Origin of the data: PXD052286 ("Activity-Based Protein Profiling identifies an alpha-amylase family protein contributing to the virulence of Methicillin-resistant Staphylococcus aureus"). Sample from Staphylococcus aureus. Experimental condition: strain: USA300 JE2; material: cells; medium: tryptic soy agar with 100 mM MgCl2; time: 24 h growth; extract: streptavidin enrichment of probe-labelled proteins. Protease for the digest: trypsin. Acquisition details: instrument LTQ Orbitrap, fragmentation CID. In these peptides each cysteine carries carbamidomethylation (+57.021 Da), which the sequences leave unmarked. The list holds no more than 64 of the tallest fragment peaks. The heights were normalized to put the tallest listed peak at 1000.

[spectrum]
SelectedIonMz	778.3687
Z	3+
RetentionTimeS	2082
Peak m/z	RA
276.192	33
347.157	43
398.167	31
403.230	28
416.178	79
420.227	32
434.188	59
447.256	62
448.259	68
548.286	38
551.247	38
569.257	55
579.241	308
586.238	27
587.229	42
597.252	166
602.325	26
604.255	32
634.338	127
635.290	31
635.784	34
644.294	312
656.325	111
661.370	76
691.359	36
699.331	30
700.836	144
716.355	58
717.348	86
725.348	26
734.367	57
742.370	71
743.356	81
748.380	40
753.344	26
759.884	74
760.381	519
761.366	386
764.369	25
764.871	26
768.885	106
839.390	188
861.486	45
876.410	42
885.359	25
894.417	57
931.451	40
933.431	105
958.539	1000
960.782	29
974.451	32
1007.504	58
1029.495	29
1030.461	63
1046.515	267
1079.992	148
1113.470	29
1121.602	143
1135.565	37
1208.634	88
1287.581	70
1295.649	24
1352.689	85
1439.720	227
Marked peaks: y(3) = 403.230; y(5) = 602.325; y(6) = 717.348; y(8) = 974.451; y(11) = 1287.581; y(11)²⁺ = 644.294; y(12)²⁺ = 700.836; y(14)²⁺ = 839.390; y(16)²⁺ = 931.451; b(7) = 656.325; b(9) = 933.431; b(10) = 1046.515; y(11)-H2O²⁺ = 635.290; y(11)-NH3²⁺ = 635.784; b(8)-NH3 = 753.344; b(10)-NH3 = 1029.495
Match: EGADVAINYLPSEEQDAQEVR - 90%
Modified residues: none
Backbone bonds with an ion: 8 of 20
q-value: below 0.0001
Precursor neutral mass: 2332.084 Da
Residues whose order the peaks leave open: E1-V5, A6-I7, N8-Y9, P11-E13, E14-Q15, A17-Q18, E19-R21